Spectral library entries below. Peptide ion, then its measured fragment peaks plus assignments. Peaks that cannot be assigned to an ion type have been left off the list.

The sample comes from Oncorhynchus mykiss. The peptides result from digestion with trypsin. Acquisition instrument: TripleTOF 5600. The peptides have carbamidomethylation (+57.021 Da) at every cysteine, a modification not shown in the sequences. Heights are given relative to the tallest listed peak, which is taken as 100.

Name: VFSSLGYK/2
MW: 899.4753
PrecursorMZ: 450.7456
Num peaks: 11
201.123 3 internal SL
219.150 17 a2
235.105 2 internal FS
247.148 8 b2
310.174 4 y2
367.200 6 y3
480.274 6 y4
567.315 8 y5
654.344 100 y6
783.399 5 y7-H2O
801.412 39 y7
Probability: 99%